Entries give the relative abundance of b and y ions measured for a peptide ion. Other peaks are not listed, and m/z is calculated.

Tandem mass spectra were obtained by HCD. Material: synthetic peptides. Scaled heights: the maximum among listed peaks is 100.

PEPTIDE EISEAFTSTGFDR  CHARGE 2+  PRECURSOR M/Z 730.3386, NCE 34
175.119 51 y1
243.134 19 b2
290.146 6 y2
330.166 7 b3
437.214 7 y3
459.209 4 b4
494.236 16 y4
595.283 18 y5
682.315 48 y6
783.363 89 y7
930.432 100 y8
1001.469 79 y9
1130.511 23 y10
1217.543 87 y11

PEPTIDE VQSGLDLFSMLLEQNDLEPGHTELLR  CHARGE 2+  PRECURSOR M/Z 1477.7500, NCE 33
175.119 19 y1
228.134 17 b2
288.203 7 y2
315.166 5 b3
372.188 3 b4
401.287 12 y3
485.272 3 b5
530.330 5 y4
600.299 7 b6
631.377 16 y5
713.383 4 b7
768.436 6 y6
825.458 4 y7
922.510 100 y8
1051.553 16 y9
1078.524 5 b10
1164.637 21 y10
1279.664 6 y11
1393.707 8 y12
1521.766 8 y13
1650.808 10 y14
1763.892 9 y15

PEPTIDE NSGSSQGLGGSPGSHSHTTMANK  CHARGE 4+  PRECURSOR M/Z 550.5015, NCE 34
147.113 10 y1
202.082 28 b2
261.156 21 y2
332.193 16 y3
423.200 19 y12³⁺
452.210 4 y13³⁺
463.233 9 y4
513.743 8 y9²⁺
557.259 6 y10²⁺
564.281 6 y5
585.770 7 y11²⁺
618.248 26 b7
634.296 100 y12²⁺
665.329 6 y6
677.812 8 y13²⁺
706.323 14 y14²⁺
734.833 95 y15²⁺
791.376 5 y16²⁺
802.388 9 y7
819.886 11 y17²⁺
889.420 16 y8
1170.532 6 y11
1267.585 6 y12

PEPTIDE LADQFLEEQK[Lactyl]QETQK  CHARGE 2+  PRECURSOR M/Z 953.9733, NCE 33
147.113 40 y1
185.128 50 b2
275.171 11 y2
300.155 31 b3
376.219 53 y3
428.214 25 b4
505.262 31 y4
575.282 32 b5
633.320 48 y5
817.409 9 b7
833.436 43 y6
961.495 31 y7
1074.510 14 b9
1090.537 52 y8
1219.580 100 y9
1332.664 86 y10
1479.733 33 y11

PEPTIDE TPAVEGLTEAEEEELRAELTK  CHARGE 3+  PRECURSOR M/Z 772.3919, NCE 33
147.113 43 y1
199.108 60 b2
248.160 49 y2
270.145 91 b3
361.245 18 y3
369.213 32 b4
480.280 5 y8²⁺
490.287 6 y4
498.256 14 b5
561.324 6 y5
609.322 6 y10²⁺
668.361 6 b7
673.844 7 y11²⁺
709.362 24 y12²⁺
717.425 15 y6
769.409 8 b8
773.883 20 y13²⁺
824.407 61 y14²⁺
830.509 17 y7
880.949 19 y15²⁺
909.460 72 y16²⁺
959.552 14 y8
973.981 100 y17²⁺
1023.516 74 y18²⁺
1059.034 37 y19²⁺
1088.595 25 y9
1217.637 29 y10
1346.680 30 y11
1417.717 34 y12
1546.760 17 y13
1647.807 18 y14

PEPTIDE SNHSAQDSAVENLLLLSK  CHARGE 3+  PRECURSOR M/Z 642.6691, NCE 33
147.113 21 y1
202.082 3 b2
234.145 57 y2
249.109 2 b5²⁺
313.138 4 b6²⁺
339.141 18 b3
347.229 54 y3
370.652 12 b7²⁺
414.168 20 b8²⁺
426.173 19 b4
449.686 18 b9²⁺
460.313 62 y4
497.210 22 b5
499.220 8 b10²⁺
514.821 2 y9²⁺
563.742 4 b11²⁺
573.397 53 y5
620.763 8 b12²⁺
625.269 29 b6
677.305 14 b13²⁺
686.481 25 y6
740.296 36 b7
800.524 61 y7
827.328 31 b8
898.365 89 b9
929.567 100 y8
997.433 24 b10
1028.635 42 y9
1099.672 11 y10
1126.476 10 b11
1186.704 1 y11
1240.519 9 b12
1301.731 1 y12
1353.603 3 b13
1466.687 1 b14

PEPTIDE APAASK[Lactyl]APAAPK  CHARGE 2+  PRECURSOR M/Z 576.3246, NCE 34
147.113 74 y1
169.097 53 b2
240.134 37 b3
244.166 60 y2
311.171 22 b4
315.203 13 y3
377.727 5 y7²⁺
386.240 5 y4
554.330 100 y6
754.446 54 y7

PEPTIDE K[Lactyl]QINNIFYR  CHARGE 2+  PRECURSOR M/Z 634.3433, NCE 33
175.119 35 y1
329.182 49 b2
338.182 12 y2
442.266 8 b3
485.251 26 y3
598.335 9 y4
670.352 2 b5
712.378 14 y5
826.421 50 y6
939.505 100 y7
1067.563 28 y8

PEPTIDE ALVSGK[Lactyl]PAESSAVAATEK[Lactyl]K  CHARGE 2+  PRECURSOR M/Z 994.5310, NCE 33
147.113 5 y1
185.128 16 b2
284.197 8 b3
347.229 10 y2
371.229 4 b4
428.250 2 b5
476.271 4 y3
577.319 9 y4
628.366 7 b6
648.356 11 y5
680.851 6 y13²⁺
719.393 16 y6
780.909 2 y14²⁺
818.462 5 y7
889.499 4 y8
976.531 7 y9
1063.563 11 y10
1192.606 8 y11
1263.643 6 y12
1360.695 100 y13
1560.812 2 y14
1617.833 4 y15
1704.865 4 y16

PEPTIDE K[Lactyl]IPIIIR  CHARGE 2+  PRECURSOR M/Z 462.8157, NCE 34
175.119 8 y1
257.689 1 y4²⁺
288.203 2 y2
306.216 10 y5²⁺
314.207 4 b2
401.287 10 y3
514.371 6 y4
611.424 100 y5
724.508 2 y6